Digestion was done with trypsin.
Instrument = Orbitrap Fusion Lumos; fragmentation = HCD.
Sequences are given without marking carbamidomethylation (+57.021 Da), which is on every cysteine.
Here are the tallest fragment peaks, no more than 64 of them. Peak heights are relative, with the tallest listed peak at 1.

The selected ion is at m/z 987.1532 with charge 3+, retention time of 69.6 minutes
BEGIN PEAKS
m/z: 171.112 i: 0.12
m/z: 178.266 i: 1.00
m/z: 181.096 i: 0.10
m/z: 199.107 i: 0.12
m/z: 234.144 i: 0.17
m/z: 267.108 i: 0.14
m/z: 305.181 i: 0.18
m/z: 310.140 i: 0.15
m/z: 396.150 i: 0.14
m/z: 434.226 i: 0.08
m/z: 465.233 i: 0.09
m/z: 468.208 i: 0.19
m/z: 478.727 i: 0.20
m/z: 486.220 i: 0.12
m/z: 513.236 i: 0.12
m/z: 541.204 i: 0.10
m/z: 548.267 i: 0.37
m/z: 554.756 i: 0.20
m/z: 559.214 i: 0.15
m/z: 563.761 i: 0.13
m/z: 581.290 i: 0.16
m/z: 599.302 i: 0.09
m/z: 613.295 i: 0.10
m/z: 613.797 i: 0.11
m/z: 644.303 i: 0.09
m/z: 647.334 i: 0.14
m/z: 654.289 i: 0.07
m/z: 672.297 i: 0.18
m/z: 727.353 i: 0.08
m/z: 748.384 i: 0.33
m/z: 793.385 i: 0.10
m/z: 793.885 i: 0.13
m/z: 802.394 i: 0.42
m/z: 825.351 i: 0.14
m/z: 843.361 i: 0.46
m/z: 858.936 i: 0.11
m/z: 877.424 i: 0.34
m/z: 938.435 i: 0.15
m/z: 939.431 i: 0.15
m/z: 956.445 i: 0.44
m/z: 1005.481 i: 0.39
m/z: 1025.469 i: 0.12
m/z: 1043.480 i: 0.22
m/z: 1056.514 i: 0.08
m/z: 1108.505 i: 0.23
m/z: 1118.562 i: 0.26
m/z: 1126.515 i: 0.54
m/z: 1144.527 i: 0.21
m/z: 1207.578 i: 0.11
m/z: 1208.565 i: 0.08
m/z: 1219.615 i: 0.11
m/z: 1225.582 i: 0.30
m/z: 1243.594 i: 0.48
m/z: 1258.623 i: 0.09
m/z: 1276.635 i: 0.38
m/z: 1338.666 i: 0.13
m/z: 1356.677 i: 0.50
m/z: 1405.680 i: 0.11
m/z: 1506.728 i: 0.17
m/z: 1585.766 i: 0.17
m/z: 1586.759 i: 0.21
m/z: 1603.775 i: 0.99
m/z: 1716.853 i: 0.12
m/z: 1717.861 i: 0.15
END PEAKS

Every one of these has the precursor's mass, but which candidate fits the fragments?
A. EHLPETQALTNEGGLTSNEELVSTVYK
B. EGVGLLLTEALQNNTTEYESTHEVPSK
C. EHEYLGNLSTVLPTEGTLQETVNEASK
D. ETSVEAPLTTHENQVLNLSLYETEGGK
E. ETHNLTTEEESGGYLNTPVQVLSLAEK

Answer: C, EHEYLGNLSTVLPTEGTLQETVNEASK. Matched b and y ion counts: 2 for A, 1 for B, 28 for C, 0 for D and 0 for E.

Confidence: very high
Interpreted peaks:
  171.112 int. LG
  181.096 int. PT-H2O
  199.107 int. PT
  234.144 y2
  267.108 b2
  305.181 y3
  396.150 b3
  434.226 y4
  478.727 b8++
  486.220 int. PTEGT
  513.236 b9-H2O++
  541.204 b4-H2O
  548.267 y5
  559.214 b4
  563.761 b10-H2O++
  599.302 int. PTEGTL
  613.295 b11-H2O++
  613.797 b11-H2O++ isotope
  644.303 a5
  647.334 y6
  654.289 b5-H2O
  672.297 b5
  748.384 y7
  793.385 y15-H2O++
  793.885 y15-NH3++
  802.394 y15++
  825.351 b7-H2O
  843.361 b7
  858.936 y16++
  877.424 y8
  938.435 b8-H2O
  939.431 b8-H2O isotope
  956.445 b8
  1005.481 y9
  1025.469 b9-H2O
  1043.480 b9
  1118.562 y10
  1126.515 b10-H2O
  1144.527 b10
  1219.615 y11
  1225.582 b11-H2O
  1243.594 b11
  1258.623 y12-H2O
  1276.635 y12
  1338.666 b12-H2O
  1356.677 b12
  1405.680 y13
  1506.728 y14
  1585.766 y15-H2O
  1586.759 y15-NH3
  1603.775 y15
  1716.853 y16
  1717.861 y16 isotope